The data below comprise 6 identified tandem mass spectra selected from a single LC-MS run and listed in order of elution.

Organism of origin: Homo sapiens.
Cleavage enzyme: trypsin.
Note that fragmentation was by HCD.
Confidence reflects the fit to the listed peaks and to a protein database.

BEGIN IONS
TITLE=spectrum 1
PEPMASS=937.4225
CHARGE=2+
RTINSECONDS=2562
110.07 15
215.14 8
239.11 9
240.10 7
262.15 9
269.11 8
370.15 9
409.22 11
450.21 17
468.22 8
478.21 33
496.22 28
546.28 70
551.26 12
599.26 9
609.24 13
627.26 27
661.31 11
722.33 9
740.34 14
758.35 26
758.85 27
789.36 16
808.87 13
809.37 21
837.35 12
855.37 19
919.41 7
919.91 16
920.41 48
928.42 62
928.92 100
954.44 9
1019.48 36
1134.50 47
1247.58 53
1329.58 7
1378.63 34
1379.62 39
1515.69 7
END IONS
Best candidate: Q[Deamidated]QTHMLDVMQDHFSR - 0.90 / QQ[Deamidated]THMLDVMQDHFSR - 0.10
Chemical formula: C78H120N24O26S2
Backbone bonds with an ion: 12 of 14
Order not shown by the fragments: Q1-Q2, S14-R15
Annotation for the first candidate:
imm H	110.07
internal TH	239.11
b2-H2O	240.10
y2	262.15
internal HM	269.11
internal THM	370.15
y3	409.22
a4	468.22
b4-H2O	478.21
b4	496.22
y4	546.28
a5	599.26
b5-H2O	609.24
b5	627.26
y5	661.31
b6-H2O	722.33
b6	740.34
y12^2+	758.35
y12^2+ isotope	758.85
y6	789.36
y13^2+	808.87
y13^2+ isotope	809.37
b7	855.37
y7	920.41
precursor-H2O^2+	928.42
precursor-NH3^2+	928.92
b8	954.44
y8	1019.48
y9	1134.50
y10	1247.58
y11	1378.63
y11 isotope	1379.62
y12	1515.69

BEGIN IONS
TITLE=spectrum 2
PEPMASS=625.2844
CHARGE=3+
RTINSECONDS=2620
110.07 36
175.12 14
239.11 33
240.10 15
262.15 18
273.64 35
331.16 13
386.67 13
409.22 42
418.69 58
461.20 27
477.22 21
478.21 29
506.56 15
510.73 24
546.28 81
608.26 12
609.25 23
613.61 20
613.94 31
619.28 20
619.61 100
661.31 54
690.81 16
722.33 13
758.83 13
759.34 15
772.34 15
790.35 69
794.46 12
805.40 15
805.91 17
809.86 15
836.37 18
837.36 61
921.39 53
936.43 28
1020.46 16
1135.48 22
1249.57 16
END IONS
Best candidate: QQTHMLDVMQ[Deamidated]DHFSR - 0.99
Chemical formula: C78H120N24O26S2
Backbone bonds with an ion: 10 of 14
Order not shown by the fragments: Q1-T3, H4-L6
Annotation:
imm H	110.07
y1	175.12
b2-H2O	239.11
b2-NH3	240.10
y2	262.15
y4^2+	273.64
y5^2+	331.16
y6-H2O^2+	386.67
y3	409.22
b7-H2O^2+	418.69
y7^2+	461.20
b4-NH3	478.21
y8^2+	510.73
y4	546.28
b5-H2O	608.26
b5-NH3	609.25
precursor-H2O^3+	619.28
precursor-NH3^3+	619.61
y5	661.31
b6-NH3	722.33
y12^2+	758.83
y6-H2O	772.34
y6	790.35
b7-H2O	836.37
b7-NH3	837.36
y7	921.39
b8-NH3	936.43
y8	1020.46
y9	1135.48

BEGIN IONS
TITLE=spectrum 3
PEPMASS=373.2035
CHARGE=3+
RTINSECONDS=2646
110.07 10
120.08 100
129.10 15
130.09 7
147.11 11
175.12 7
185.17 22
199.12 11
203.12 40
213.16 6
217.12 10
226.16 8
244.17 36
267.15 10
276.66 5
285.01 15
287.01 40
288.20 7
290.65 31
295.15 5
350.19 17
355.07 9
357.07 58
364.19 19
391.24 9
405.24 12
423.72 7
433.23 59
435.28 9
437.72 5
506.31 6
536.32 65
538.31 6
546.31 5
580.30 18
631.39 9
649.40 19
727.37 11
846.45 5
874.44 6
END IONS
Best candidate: [Acetyl]-RPHFFFPK - 0.99
Chemical formula: C57H76N14O10
Backbone bonds with an ion: 6 of 7
Order not shown by the fragments: P2-H3
Annotation:
imm H	110.07
imm F	120.08
y1-H2O	129.10
y1-NH3	130.09
y1	147.11
b1	199.12
b3^2+	217.12
y2-H2O	226.16
y2	244.17
internal FF-CO	267.15
b4^2+	290.65
internal FF	295.15
b5^2+	364.19
y3	391.24
a3	405.24
b3	433.23
b6^2+	437.72
y4	538.31
b4	580.30
b5	727.37
a6	846.45
b6	874.44

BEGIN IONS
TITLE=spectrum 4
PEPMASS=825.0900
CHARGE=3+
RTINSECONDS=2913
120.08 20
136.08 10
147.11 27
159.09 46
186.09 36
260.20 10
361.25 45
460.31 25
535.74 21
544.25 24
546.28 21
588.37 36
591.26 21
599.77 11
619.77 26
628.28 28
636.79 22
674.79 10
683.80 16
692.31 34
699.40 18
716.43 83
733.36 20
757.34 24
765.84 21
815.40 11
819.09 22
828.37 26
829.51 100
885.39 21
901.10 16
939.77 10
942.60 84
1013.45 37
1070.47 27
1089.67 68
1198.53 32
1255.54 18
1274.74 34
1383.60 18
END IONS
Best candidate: WEDRGPSGQGQGQFLIQQVTLK via the M+1 peak - 0.90
Chemical formula: C109H170N32O34
Backbone bonds with an ion: 15 of 21
Order not shown by the fragments: W1-S7
Annotation:
imm F	120.08
y1	147.11
imm W	159.09
internal GQ	186.09
y2	260.20
y3	361.25
y4	460.31
b10^2+	535.74
y5	588.37
b11-NH3^2+	591.26
b11^2+	599.77
b12-NH3^2+	619.77
b12^2+	628.28
b13-NH3^2+	683.80
b13^2+	692.31
y6-NH3	699.40
y6	716.43
b14-NH3^2+	757.34
b14^2+	765.84
precursor-NH3^3+	819.09
b7	828.37
y7	829.51
b8	885.39
y8	942.60
b9	1013.45
b10	1070.47
y9	1089.67
b11	1198.53
b12	1255.54
y11	1274.74
b13	1383.60

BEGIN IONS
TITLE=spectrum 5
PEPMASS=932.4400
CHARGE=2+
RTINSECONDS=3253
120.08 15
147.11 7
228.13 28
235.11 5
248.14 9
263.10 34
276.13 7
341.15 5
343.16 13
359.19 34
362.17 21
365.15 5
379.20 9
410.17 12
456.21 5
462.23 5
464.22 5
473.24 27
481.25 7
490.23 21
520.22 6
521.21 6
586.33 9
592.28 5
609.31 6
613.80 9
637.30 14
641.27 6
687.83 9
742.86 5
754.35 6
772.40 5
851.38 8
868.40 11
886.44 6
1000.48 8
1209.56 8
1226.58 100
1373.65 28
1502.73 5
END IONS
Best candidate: FDVQFPENNWINPDK via the M+1 peak - 0.90
Chemical formula: C86H119N21O26
Backbone bonds with an ion: 11 of 14
Order not shown by the fragments: F1-D2, P6-E7, P13-D14
Annotation:
imm F	120.08
y1	147.11
internal VQ	228.13
a2	235.11
internal QF-CO	248.14
b2	263.10
internal QF	276.13
internal PEN	341.15
internal DVQ	343.16
y3	359.19
b3	362.17
y4-NH3	456.21
a4	462.23
y4	473.24
b4	490.23
y5	586.33
a5	609.31
y10^2+	613.80
b5	637.30
internal PENNW	641.27
internal PENNWI	754.35
y6	772.40
y7	886.44
y8	1000.48
y10-NH3	1209.56
y10	1226.58
y11	1373.65

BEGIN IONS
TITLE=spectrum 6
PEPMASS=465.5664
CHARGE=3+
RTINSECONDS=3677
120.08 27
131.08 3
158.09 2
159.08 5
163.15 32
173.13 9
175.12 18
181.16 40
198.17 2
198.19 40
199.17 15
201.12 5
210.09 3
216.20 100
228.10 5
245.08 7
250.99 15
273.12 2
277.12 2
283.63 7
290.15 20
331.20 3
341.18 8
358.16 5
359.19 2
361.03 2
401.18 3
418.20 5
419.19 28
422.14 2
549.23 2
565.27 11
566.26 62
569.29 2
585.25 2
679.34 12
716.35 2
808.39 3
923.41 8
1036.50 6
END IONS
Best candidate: ASSIIDELFQ[Deamidated]DR - 0.99
Chemical formula: C60H95N15O23
Backbone bonds with an ion: 9 of 11
Order not shown by the fragments: A1-S2, S3-I4
Annotation:
imm F	120.08
a2	131.08
y1-NH3	158.09
b2	159.08
internal SI-CO	173.13
y1	175.12
internal SI	201.12
b3-H2O	228.10
internal DE	245.08
y2-NH3	273.12
internal FQ[Deamidated]	277.12
y4^2+	283.63
y2	290.15
a4	331.20
b4-H2O	341.18
internal IDE	358.16
b4	359.19
y3-H2O	401.18
y3	419.19
y4-NH3	549.23
y4	566.26
b6-H2O	569.29
y5	679.34
b7	716.35
y6	808.39
y7	923.41
y8	1036.50